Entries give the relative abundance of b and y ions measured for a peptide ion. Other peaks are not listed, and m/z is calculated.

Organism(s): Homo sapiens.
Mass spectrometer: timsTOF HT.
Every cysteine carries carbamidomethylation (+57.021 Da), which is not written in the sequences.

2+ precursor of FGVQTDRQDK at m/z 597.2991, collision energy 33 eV
304.1656 346 b3
546.2994 577 y4
661.3264 241 y5
762.3741 252 y6
804.3999 412 b7
890.4326 999 y7

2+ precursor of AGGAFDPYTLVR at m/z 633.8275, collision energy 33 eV
257.1244 760 b4
387.2714 348 y3
404.1928 348 b5
488.3191 702 y4
519.2198 767 b6
651.3824 999 y5
748.4352 348 y6
863.4622 369 y7
1010.5306 622 y8

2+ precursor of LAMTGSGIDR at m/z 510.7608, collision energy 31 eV
460.2514 507 y4
547.2834 796 y5
604.3049 999 y6
705.3526 460 y7
836.3931 632 y8
907.4302 640 y9

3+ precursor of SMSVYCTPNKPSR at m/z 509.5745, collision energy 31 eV
219.0798 197 b2
306.1118 154 b3
359.2037 409 y3
400.2247 226 y7^2
480.2400 522 y8^2
487.2987 315 y4
561.7717 662 y9^2
601.3416 536 y5
611.3058 350 y10^2
654.8219 267 y11^2
698.3944 999 y6
720.3421 151 y12^2
799.4421 259 y7
959.4727 345 y8
1122.5360 237 y9

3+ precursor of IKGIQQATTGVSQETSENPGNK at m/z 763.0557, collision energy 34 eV
261.1557 999 y2
412.2918 272 b4
415.2299 311 y4
499.7851 631 b10^2
529.2729 456 y5
540.3504 263 b5
549.3193 377 b11^2
592.8353 346 b12^2
595.7678 245 y11^2
656.8646 447 b13^2
658.3155 206 y6
668.4090 504 b6
721.3859 438 b14^2
739.4461 355 b7
745.3475 412 y7
840.4938 302 b8
846.3952 259 y8
879.9471 473 b17^2
941.5414 272 b9
975.4378 333 y9
998.5629 215 b10
1014.0056 644 b20^2
1071.0271 149 b21^2
1087.5378 337 y21^2
1097.6313 408 b11
1103.4963 320 y10
1184.6633 408 b12
1190.5284 223 y11
1447.6659 346 y14

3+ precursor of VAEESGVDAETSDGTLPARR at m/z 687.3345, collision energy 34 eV
516.2300 666 b5
637.3284 586 y12^2
694.8419 979 y13^2
744.3761 693 y14^2
772.8868 999 y15^2
816.4028 486 y16^2
880.9241 360 y17^2
945.4454 579 y18^2